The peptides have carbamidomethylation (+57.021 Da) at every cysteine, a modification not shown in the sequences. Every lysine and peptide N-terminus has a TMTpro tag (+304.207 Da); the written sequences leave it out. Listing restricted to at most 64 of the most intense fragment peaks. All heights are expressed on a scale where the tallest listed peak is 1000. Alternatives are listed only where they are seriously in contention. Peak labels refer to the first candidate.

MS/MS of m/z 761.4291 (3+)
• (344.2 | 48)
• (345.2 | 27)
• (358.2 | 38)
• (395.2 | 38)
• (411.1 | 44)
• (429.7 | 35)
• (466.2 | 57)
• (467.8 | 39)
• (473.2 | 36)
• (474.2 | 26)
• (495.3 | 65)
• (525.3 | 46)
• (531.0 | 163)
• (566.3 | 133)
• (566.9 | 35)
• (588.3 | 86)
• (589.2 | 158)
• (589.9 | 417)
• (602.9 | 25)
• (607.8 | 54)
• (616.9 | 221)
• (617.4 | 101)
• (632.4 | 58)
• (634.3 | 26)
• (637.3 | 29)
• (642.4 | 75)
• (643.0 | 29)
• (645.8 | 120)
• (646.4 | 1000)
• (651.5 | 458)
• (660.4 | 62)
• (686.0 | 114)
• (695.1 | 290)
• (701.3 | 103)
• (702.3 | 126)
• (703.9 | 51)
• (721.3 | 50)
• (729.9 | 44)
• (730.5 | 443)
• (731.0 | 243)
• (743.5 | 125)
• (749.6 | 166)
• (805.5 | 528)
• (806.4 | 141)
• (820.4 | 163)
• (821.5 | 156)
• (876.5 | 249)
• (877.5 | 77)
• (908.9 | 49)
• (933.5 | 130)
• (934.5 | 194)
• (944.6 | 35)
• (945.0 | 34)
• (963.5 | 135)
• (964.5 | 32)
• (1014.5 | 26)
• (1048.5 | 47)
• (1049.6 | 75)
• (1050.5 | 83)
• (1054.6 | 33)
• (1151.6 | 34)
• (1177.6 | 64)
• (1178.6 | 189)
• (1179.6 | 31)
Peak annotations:
395.2  y3+ +GYR
466.2  y4+ +A
805.5  y7+ +PEI
876.5  y8+ +A
963.5  y9+ +S
1050.5  y10+ +S
1151.6  y11+ +T
531.0  b7++
616.9  b9++ +AT
944.6  b16++
1054.6  b18++ +GY
651.5  b10-H2O++
730.5  b12-H2O++
695.1  b11-H2O++ or y14-H2O++
806.4  y7+ isotope
877.5  y8+ isotope
964.5  y9+ isotope
Candidate sequences: {"MLLTLLAATSSAPEIAGYR": "90%"}
Mods: only the fixed ones | Formula: C96[13C]7H173N23[15N]2O30S | Calculated mass: 2281.2676 Da | Error: -1.0 ppm | Matched intensity: 38% | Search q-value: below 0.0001 | Protein's organism: Streptomyces formicae | Neutral mass: 2281.265 Da | Order not shown by the fragments: M1-A7, P13-I15, G17-Y18

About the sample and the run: Source organism: Streptomyces formicae. Conditions of this sample: material: whole-cell biomass; medium: SFM agar; time: 5 days growth. Cleavage enzyme: trypsin. Fragmentation: CID; instrument: Orbitrap Eclipse. Fragment m/z values are accurate only to about 0.5.